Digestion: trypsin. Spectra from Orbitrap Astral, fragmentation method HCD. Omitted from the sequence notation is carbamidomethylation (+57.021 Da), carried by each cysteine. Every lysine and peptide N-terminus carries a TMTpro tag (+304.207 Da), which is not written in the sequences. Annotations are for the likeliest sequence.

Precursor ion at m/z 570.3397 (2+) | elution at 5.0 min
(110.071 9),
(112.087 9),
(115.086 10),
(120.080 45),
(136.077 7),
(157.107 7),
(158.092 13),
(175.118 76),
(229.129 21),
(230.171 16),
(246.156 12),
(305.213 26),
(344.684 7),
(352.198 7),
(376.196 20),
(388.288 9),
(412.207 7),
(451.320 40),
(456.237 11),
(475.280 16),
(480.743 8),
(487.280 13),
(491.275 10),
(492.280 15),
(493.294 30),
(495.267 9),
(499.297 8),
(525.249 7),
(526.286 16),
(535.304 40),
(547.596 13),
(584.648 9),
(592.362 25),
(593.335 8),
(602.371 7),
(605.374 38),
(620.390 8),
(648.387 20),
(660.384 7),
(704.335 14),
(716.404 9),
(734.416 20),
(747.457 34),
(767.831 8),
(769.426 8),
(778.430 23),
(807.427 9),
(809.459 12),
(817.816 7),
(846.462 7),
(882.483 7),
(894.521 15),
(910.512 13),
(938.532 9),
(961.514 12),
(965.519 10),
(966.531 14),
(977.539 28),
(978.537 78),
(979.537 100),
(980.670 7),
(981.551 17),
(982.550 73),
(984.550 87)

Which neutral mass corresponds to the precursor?
Neutral mass = 2 × (m/z − 1.00728) = 1138.665 Da.

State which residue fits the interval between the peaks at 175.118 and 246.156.
The gap equals 71.038 and corresponds to alanine (A), which has a residue mass of 71.037.

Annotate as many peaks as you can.
175.12 -> y1, 246.16 -> y2, 605.37 -> y5, 734.42 -> y6, 535.30 -> b2, 648.39 -> b3, 747.46 -> b4, 894.52 -> b5, 157.11 -> y1-H2O, 158.09 -> y1-NH3, 229.13 -> y2-NH3, 376.20 -> y3-NH3, 716.40 -> y6-H2O, 620.39 -> a3, 112.09 -> Imm-R-NH3, 120.08 -> Imm-F, 305.21 -> whole tag

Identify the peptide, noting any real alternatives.
TEIVFAR (prob. 0.99)